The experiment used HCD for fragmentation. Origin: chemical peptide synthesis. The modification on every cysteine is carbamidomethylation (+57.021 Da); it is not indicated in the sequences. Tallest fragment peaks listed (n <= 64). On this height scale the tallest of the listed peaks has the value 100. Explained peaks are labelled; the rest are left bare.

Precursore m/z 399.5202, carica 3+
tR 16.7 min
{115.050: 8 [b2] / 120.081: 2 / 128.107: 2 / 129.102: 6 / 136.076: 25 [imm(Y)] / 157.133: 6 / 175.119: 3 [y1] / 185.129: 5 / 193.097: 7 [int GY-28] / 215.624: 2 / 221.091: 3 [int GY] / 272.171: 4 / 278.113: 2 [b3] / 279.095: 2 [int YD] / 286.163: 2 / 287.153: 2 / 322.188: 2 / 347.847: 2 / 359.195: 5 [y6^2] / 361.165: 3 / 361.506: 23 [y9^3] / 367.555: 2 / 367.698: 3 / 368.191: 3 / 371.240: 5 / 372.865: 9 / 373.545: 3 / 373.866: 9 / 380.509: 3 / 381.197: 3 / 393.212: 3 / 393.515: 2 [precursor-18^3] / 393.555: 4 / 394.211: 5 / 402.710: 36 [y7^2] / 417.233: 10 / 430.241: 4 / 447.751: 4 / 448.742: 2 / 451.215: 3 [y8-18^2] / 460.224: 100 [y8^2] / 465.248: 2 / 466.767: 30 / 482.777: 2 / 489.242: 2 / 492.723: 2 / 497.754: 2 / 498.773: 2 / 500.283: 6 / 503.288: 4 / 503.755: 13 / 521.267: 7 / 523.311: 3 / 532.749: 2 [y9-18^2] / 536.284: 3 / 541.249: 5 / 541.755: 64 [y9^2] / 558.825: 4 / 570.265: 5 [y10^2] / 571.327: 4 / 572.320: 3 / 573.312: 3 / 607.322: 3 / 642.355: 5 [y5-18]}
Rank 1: GGYDSGPRMTR
Certainty: secure
PTMs: none | Monoisotopic mass: 1195.5404 Da | Intensity explained: 59% | Bonds covered: 6 of 10 | Measured neutral mass: 1195.539 Da | Residues the ladder does not order: G6-T10